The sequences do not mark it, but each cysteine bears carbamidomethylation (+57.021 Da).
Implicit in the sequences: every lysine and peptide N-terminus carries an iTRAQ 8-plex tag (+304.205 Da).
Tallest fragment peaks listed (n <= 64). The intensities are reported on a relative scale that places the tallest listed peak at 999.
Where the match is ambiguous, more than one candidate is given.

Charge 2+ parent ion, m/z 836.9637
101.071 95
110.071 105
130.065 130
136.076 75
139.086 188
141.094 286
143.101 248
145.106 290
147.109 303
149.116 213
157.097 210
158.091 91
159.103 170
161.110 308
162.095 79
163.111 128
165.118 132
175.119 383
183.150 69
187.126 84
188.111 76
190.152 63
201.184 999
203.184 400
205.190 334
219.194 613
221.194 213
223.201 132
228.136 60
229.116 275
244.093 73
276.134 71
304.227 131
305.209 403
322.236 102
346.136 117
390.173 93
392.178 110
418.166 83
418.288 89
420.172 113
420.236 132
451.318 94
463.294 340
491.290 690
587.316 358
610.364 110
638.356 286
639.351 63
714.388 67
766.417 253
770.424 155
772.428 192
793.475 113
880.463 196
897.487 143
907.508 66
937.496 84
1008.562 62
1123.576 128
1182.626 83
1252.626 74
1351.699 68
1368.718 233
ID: WFQNKDQV (high, 95%)
Molecular formula: C63[13C]14H117N19[15N]2O20
Monoisotopic mass: 1671.9194 Da
Share of listed intensity explained: 25%
Bond coverage: 5 of 7
Protein: Uncharacterized protein (PTTT1_LOCUS9680, A0A8J9SXW6)
Location: 82-89
Taxon: Phaeodactylum tricornutum
Observed mass: 1671.913 Da
Interpreted peaks:
101.071 95 Imm-Q
110.071 105 ?
130.065 130 ?
136.076 75 ?
139.086 188 ?
141.094 286 ?
143.101 248 ?
145.106 290 ?
147.109 303 ?
149.116 213 ?
157.097 210 ?
158.091 91 ?
159.103 170 ?
161.110 308 ?
162.095 79 ?
163.111 128 ?
165.118 132 ?
175.119 383 ?
183.150 69 ?
187.126 84 ?
188.111 76 ?
190.152 63 ?
201.184 999 ?
203.184 400 ?
205.190 334 ?
219.194 613 ?
221.194 213 ?
223.201 132 ?
228.136 60 ?
229.116 275 y2-17
244.093 73 ?
276.134 71 ?
304.227 131 ?
305.209 403 intact tag
322.236 102 ?
346.136 117 ?
390.173 93 int FQN
392.178 110 ?
418.166 83 ?
418.288 89 ?
420.172 113 ?
420.236 132 ?
451.318 94 ?
463.294 340 a1
491.290 690 b1
587.316 358 ?
610.364 110 a2
638.356 286 b2
639.351 63 ?
714.388 67 b6(2+)
766.417 253 b3
770.424 155 ?
772.428 192 ?
793.475 113 y4
880.463 196 b4
897.487 143 ?
907.508 66 y5
937.496 84 ?
1008.562 62 ?
1123.576 128 ?
1182.626 83 y7
1252.626 74 ?
1351.699 68 ?
1368.718 233 ?

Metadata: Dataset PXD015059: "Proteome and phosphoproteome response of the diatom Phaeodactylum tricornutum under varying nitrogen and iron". The biological source of the sample is Phaeodactylum tricornutum. Recorded for this sample: material: cells. Protein digestion was performed with trypsin. MS used: LTQ Orbitrap Velos.